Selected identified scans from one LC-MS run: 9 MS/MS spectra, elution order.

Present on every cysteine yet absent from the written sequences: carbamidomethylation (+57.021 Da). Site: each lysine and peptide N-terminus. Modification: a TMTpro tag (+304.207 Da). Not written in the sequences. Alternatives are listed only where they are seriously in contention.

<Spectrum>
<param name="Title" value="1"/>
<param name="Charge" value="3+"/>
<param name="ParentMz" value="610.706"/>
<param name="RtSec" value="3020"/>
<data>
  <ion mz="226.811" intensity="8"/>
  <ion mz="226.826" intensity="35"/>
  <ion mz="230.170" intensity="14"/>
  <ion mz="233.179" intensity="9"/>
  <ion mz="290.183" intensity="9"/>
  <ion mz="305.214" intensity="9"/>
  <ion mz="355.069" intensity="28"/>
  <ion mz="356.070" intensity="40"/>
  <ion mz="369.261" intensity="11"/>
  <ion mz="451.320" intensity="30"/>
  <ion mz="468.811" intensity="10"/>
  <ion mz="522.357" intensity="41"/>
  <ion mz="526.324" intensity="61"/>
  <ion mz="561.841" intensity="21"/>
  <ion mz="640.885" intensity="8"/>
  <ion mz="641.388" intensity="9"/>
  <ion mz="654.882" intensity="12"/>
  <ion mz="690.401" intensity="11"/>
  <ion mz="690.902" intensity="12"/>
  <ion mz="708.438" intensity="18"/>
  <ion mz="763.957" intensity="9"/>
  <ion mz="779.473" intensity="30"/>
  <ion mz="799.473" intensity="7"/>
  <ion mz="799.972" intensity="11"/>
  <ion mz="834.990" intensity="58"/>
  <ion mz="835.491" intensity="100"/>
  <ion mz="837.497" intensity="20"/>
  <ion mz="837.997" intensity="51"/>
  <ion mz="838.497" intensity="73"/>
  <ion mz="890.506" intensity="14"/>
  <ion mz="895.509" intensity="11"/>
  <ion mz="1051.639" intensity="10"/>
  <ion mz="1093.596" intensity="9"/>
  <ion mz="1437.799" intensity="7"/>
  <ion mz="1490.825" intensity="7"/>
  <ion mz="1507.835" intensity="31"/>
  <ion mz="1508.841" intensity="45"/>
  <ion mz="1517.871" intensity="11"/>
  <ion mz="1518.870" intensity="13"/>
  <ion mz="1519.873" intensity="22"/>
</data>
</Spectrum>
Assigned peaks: y1 at 451.320 | y2 at 522.357 | y3 at 708.438 | y4 at 779.473 | y7 at 1093.596 | b1²⁺ at 369.261 | b3²⁺ at 468.811 | b4 at 1051.639 | b4²⁺ at 526.324 | b5²⁺ at 561.841 | b6²⁺ at 654.882 | b7²⁺ at 690.401 | tag ion at 305.214 | b7²⁺ iso1 at 690.902
Proposed peptides:
1. KAQDAWAK - 99%
Mods: only the fixed ones | Matched intensity: 30% | Cleavages seen: 6 of 7 | Source protein: Probable acetyl-CoA acetyltransferase (Bd2095, Q6MLB9) | Taxon: Bdellovibrio bacteriovorus

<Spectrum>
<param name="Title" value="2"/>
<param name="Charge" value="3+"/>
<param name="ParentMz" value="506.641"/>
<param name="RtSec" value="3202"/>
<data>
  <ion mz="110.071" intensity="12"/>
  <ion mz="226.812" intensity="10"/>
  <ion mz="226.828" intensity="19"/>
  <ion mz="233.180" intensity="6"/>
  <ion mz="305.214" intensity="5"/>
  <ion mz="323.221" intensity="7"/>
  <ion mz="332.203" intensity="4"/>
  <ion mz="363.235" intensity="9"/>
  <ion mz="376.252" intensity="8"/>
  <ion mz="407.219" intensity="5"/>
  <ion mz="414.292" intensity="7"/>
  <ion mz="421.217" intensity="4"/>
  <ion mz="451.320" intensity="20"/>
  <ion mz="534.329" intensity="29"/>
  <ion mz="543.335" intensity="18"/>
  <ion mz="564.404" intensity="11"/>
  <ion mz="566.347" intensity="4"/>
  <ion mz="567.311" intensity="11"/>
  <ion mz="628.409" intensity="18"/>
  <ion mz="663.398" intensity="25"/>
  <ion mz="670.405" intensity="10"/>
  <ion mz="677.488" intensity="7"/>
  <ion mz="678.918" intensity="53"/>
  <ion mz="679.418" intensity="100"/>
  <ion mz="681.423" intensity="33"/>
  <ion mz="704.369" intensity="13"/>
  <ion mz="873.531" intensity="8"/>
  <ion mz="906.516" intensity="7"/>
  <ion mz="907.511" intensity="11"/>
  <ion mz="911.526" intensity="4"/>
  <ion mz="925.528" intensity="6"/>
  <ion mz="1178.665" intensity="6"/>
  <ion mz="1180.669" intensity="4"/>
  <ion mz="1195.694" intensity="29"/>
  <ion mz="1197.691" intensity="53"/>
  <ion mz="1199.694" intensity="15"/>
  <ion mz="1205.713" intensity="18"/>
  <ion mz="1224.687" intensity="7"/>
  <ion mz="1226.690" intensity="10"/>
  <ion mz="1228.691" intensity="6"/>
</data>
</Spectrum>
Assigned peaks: y1 at 451.320 | y2 at 564.404 | y3 at 677.488 | b2 at 567.311 | b3 at 704.369 | b4²⁺ at 421.217 | immonium H at 110.071 | tag ion at 305.214
Proposed peptides:
1. FDHHLLK - 90%
Mods: only the fixed ones | Matched intensity: 13% | Cleavages seen: 5 of 6 | Source protein: Multidrug-efflux transporter (Bd2342, Q6MKP6) | Taxon: Bdellovibrio bacteriovorus

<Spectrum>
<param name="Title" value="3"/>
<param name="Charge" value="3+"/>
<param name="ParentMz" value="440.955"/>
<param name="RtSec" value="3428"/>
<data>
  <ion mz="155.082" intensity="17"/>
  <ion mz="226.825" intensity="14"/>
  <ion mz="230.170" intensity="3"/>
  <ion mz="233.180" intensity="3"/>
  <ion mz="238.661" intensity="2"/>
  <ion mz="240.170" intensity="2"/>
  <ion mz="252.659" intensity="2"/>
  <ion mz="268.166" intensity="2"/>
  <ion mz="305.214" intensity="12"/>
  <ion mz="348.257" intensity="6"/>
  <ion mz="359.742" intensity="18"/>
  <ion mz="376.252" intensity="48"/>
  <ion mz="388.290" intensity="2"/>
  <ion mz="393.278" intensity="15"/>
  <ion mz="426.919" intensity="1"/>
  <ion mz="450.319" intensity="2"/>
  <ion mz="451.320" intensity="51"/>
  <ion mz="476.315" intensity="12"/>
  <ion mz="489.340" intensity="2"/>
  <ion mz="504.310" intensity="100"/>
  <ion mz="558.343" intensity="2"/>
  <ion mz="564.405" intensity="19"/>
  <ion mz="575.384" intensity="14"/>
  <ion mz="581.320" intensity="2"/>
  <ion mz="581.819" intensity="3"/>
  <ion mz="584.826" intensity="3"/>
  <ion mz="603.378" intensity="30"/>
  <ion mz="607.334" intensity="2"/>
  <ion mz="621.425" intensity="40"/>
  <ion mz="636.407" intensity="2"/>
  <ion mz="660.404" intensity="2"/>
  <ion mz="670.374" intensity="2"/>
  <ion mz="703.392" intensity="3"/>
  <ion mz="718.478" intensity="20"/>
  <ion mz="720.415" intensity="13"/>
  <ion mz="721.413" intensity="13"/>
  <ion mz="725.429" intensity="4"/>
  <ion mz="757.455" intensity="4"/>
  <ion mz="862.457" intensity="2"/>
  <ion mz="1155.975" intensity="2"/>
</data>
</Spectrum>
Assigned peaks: y1 at 451.320 | y2 at 564.405 | y3 at 621.425 | y4 at 718.478 | y4²⁺ at 359.742 | b1 at 376.252 | b2 at 504.310 | b3 at 603.378 | b5 at 757.455 | a1 at 348.257 | a2 at 476.315 | a3 at 575.384 | int(PG) at 155.082 | int(PGL) at 268.166 | tag ion at 305.214
Proposed peptides:
1. AQVPGLK - 99%
Mods: only the fixed ones | Matched intensity: 79% | Cleavages seen: 6 of 6 | Source protein: PLD phosphodiesterase domain-containing protein (Bd3603, Q6MHE6) | Taxon: Bdellovibrio bacteriovorus

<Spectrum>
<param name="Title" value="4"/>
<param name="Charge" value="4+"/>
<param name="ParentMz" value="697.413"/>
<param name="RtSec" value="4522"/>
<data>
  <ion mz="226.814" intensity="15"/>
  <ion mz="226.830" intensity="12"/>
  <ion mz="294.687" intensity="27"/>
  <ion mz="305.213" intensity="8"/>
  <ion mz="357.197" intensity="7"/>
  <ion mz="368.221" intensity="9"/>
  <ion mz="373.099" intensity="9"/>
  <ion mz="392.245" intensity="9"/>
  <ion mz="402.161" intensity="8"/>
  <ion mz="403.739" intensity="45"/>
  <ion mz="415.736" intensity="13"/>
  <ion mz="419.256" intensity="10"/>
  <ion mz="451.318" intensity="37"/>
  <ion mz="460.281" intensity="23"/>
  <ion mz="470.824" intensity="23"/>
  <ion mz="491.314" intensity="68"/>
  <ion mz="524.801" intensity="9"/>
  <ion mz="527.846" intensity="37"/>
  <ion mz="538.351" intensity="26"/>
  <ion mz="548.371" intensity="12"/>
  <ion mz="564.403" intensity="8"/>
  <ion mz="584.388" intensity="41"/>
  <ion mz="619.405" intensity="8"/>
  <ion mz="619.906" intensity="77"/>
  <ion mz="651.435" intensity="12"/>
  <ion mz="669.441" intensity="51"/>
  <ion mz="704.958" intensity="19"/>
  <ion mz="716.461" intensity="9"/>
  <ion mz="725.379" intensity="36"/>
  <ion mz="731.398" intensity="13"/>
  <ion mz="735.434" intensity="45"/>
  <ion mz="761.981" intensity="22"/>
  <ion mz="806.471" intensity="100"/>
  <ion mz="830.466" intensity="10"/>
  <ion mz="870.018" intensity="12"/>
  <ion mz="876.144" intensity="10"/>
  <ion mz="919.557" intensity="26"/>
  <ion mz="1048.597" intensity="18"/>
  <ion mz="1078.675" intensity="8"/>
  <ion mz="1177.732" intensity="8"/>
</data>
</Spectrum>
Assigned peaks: y1 at 451.318 | y3²⁺ at 470.824 | y4²⁺ at 527.846 | y5²⁺ at 584.388 | y6²⁺ at 619.906 | y7²⁺ at 669.441 | y8²⁺ at 704.958 | y9²⁺ at 761.981 | y11²⁺ at 870.018 | b1 at 392.245 | b2 at 491.314 | b4 at 735.434 | b5 at 806.471 | b6 at 919.557 | b7 at 1048.597 | int(SENA) at 402.161 | tag ion at 305.213
Proposed peptides:
1. SVPFALESENAVALNGKK - 99%
Mods: only the fixed ones | Matched intensity: 64% | Cleavages seen: 14 of 17 | Source protein: Cell wall surface anchor family protein (Bd2872, Q6MJA9) | Taxon: Bdellovibrio bacteriovorus

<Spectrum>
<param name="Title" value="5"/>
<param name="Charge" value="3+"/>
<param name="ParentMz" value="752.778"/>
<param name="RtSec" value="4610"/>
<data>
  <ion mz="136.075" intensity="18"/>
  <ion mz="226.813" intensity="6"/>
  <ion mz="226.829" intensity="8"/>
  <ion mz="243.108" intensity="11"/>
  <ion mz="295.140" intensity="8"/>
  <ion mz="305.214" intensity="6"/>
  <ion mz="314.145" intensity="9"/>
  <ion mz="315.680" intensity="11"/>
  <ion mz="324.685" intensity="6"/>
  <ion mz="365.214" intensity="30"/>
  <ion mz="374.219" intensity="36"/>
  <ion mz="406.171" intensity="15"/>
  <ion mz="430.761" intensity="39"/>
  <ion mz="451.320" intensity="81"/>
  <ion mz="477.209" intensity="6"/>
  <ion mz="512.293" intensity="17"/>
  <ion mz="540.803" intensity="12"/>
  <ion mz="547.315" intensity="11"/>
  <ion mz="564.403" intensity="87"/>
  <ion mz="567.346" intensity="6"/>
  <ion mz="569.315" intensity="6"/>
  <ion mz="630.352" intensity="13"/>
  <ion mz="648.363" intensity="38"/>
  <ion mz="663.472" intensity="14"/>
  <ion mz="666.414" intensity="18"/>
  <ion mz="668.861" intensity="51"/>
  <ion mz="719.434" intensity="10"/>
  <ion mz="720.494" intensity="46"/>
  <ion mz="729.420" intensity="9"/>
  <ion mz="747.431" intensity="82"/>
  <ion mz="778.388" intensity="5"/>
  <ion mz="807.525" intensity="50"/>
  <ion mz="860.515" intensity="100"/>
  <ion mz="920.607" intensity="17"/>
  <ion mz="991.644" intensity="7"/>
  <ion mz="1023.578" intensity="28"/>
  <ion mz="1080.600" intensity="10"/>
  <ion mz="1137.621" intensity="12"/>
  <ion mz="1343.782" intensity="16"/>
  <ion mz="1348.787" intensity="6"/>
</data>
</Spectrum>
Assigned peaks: y1 at 451.320 | y2 at 564.403 | y3 at 663.472 | y4 at 720.494 | y5 at 807.525 | y6 at 920.607 | y7 at 991.644 | b3 at 547.315 | b4 at 648.363 | b5 at 747.431 | b6 at 860.515 | b7 at 1023.578 | b8 at 1080.600 | b9 at 1137.621 | b4-H2O at 630.352 | b5-H2O at 729.420 | a5 at 719.434 | int(GGQ) at 243.108 | int(GGQA) at 314.145 | int(YGGQ) at 406.171 | immonium Y at 136.075 | tag ion at 305.214
Proposed peptides:
1. GGQTVLYGGQALSGVIK - 99%
Mods: only the fixed ones | Matched intensity: 70% | Cleavages seen: 14 of 16 | Source protein: Outer membrane receptor for transport of vitamin B12, E colicins, and bacteriophage BF23 (btuB, Q6MHH3) | Taxon: Bdellovibrio bacteriovorus

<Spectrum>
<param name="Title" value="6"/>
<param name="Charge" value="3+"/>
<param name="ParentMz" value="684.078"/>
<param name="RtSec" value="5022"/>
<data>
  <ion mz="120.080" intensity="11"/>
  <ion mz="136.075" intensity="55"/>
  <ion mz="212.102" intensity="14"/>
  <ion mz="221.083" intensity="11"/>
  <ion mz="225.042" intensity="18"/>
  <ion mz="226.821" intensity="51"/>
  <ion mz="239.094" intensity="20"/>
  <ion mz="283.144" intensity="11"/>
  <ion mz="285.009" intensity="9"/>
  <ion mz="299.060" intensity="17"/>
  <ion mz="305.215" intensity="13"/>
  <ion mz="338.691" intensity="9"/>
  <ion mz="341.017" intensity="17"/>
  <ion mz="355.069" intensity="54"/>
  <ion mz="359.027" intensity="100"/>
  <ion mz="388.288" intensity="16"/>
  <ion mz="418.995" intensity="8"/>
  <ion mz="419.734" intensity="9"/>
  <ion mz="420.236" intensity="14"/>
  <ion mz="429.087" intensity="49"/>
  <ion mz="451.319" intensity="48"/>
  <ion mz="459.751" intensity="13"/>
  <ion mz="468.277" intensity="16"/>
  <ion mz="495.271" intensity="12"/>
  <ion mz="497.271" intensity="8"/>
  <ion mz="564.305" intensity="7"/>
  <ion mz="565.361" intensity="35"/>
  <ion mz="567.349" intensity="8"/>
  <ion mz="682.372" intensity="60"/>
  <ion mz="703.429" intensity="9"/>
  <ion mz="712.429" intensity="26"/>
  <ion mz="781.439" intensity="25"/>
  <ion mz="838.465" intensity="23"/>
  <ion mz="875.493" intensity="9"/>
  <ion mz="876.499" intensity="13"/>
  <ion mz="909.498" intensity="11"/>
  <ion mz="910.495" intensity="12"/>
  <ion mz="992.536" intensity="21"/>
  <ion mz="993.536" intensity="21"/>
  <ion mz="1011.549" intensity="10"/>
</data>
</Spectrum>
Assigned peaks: y1 at 451.319 | b1 at 468.277 | b3²⁺ at 338.691 | b5²⁺ at 459.751 | b6²⁺ at 495.271 | immonium Y at 136.075 | tag ion at 305.215
Proposed peptides:
1. YHALEALGVELVK - 90%
Mods: only the fixed ones | Matched intensity: 19% | Cleavages seen: 5 of 12 | Source protein: CysM protein (cysM, Q6MM94) | Taxon: Bdellovibrio bacteriovorus
Further peaks fit a co-eluting peptide: YVDVGATYYFNK, charge 3, m/z 683.37; its peaks: y2 at 565.361 | b2 at 567.349 | b3 at 682.372 | y3 at 712.429 | b4 at 781.439 | b5 at 838.465 | y4 at 875.493 | b6 at 909.498

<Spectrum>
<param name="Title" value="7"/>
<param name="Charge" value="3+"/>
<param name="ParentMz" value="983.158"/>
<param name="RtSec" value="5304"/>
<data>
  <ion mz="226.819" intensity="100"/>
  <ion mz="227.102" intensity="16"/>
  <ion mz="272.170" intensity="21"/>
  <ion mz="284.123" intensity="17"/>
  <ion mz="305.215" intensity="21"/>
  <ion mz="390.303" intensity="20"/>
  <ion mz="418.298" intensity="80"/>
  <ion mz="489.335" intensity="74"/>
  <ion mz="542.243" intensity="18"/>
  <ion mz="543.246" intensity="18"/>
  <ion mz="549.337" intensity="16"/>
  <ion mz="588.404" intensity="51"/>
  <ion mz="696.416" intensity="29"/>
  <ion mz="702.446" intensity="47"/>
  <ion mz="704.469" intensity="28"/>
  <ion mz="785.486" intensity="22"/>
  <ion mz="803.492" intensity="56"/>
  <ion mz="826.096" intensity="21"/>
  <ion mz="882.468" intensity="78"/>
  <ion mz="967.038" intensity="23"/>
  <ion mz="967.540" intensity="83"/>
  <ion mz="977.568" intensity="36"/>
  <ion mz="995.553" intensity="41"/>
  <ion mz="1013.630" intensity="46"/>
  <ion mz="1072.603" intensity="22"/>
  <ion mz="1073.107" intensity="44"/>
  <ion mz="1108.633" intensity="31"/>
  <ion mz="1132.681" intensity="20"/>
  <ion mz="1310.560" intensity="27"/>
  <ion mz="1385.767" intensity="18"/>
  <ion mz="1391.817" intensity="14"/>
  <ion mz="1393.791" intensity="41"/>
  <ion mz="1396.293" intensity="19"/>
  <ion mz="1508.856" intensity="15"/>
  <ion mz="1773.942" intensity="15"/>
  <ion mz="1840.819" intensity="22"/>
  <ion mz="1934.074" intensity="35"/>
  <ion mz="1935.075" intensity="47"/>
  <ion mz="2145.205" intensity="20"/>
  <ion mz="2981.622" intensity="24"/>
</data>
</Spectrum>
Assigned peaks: y2 at 272.170 | y11 at 1310.560 | b1 at 418.298 | b2 at 549.337 | b5 at 882.468 | b6 at 995.553 | b7 at 1108.633 | a1 at 390.303 | int(PGE) at 284.123 | tag ion at 305.215
Proposed peptides:
1. IMFGEILPGEFVGEMGHFNHEPR - 90%
Mods: only the fixed ones | Matched intensity: 26% | Cleavages seen: 7 of 22 | Source protein: Putative transcriptional regulator (Bd3465, Q6MHS5) | Taxon: Bdellovibrio bacteriovorus
Further peaks fit a co-eluting peptide: LAVNTPIPESLDFLNAELPKR, charge 3, m/z 982.57; its peaks: b2 at 489.335 | b3 at 588.404 | b4 at 702.446 | y3 at 704.469 | b5 at 803.492 | b7 at 1013.630

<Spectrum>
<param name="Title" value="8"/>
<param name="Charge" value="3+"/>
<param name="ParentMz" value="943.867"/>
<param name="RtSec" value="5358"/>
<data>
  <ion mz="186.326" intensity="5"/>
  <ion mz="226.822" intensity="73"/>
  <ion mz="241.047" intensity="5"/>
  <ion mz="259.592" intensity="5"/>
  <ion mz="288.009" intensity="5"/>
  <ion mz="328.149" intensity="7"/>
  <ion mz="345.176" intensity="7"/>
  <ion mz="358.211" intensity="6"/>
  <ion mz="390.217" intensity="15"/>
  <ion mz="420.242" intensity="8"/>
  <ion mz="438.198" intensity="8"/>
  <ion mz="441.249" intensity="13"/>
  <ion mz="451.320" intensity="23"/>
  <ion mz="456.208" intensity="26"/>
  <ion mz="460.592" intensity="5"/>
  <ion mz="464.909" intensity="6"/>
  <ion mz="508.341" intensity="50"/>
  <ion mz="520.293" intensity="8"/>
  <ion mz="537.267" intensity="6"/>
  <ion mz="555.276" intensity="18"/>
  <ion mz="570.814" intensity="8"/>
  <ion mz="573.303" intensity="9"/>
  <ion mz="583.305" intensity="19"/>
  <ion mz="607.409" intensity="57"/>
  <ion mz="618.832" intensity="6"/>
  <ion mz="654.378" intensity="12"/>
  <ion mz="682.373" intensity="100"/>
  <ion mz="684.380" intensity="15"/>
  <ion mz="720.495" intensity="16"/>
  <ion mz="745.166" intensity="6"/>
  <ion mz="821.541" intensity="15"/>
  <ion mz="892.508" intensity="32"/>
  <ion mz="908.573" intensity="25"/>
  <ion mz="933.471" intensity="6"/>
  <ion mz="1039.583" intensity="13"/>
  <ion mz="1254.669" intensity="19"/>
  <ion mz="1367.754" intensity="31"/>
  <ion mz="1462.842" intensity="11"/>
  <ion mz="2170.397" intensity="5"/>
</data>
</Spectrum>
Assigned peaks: y1 at 451.320 | y2 at 508.341 | y3 at 607.409 | y4 at 720.495 | y5 at 821.541 | y6 at 908.573 | y11 at 1462.842 | b1 at 420.242 | b2 at 583.305 | b3 at 682.373 | b5 at 892.508 | b6 at 1039.583 | b8 at 1254.669 | b9 at 1367.754 | a3 at 654.378 | int(PTE) at 328.149 | int(PLF) at 358.211 | int(PTEQ) at 456.208 | int(PTEQV) at 555.276 | int(PLFTN) at 573.303
Proposed peptides:
1. DYVPLFTNIPTEQVSTIVGK - 99%
Mods: only the fixed ones | Matched intensity: 71% | Cleavages seen: 13 of 19 | Source protein: Flagellar M-ring protein (fliF, Q6MHY0) | Taxon: Bdellovibrio bacteriovorus

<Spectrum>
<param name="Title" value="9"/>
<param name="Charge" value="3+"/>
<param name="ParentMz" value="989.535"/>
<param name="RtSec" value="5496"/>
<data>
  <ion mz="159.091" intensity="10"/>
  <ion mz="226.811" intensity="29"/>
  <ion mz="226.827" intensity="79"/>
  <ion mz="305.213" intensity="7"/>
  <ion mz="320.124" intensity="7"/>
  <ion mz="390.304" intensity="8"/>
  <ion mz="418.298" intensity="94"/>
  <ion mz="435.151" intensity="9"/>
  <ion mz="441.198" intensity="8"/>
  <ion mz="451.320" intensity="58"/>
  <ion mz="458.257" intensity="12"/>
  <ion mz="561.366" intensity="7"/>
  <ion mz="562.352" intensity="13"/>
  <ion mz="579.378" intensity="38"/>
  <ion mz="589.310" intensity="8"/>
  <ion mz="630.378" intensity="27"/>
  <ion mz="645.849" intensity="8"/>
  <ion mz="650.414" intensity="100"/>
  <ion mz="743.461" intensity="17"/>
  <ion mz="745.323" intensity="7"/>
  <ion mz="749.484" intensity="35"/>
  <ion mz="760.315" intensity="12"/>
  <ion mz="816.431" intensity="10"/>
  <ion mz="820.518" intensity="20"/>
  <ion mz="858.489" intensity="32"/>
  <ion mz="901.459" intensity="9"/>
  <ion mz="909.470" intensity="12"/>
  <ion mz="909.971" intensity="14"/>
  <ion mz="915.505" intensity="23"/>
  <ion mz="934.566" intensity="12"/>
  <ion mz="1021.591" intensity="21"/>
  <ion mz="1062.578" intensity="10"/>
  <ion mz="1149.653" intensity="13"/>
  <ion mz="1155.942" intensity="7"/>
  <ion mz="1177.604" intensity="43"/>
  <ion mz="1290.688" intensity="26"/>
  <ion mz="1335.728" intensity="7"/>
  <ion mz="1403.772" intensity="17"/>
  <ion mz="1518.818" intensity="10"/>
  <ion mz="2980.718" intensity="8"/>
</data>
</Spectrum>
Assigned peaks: y1 at 451.320 | y2 at 579.378 | y3 at 650.414 | y4 at 749.484 | y5 at 820.518 | y6 at 934.566 | y7 at 1021.591 | y8 at 1149.653 | y9 at 1335.728 | b1 at 418.298 | b3 at 630.378 | b4 at 743.461 | b5 at 858.489 | b6 at 915.505 | b7 at 1062.578 | b8 at 1177.604 | b9 at 1290.688 | b10 at 1403.772 | y2-H2O at 561.366 | y2-NH3 at 562.352 | a1 at 390.304 | int(DGF) at 320.124 | int(DGFD) at 435.151 | int(PDLD) at 441.198 | immonium W at 159.091 | tag ion at 305.213
Proposed peptides:
1. LPDLDGFDLLNNWQSNAVAQK - 99%
Mods: only the fixed ones | Matched intensity: 75% | Cleavages seen: 18 of 20 | Source protein: Protein BatD (batD, Q6MJI6) | Taxon: Bdellovibrio bacteriovorus

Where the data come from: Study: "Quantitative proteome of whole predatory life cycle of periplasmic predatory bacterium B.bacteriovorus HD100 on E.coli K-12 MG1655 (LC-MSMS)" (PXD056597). Taxon: Bdellovibrio bacteriovorus HD100. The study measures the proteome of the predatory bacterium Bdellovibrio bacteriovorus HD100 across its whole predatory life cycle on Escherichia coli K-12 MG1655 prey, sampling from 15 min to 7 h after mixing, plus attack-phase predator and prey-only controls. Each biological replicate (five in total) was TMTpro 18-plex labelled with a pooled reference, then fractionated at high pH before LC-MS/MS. Experimental condition: strain: HD100 and K-12 MG1655; material: cell pellet; genotype: wild type; medium: Ca/HEPES buffer. For digestion, trypsin was used. The spectra were recorded on Orbitrap Fusion Lumos.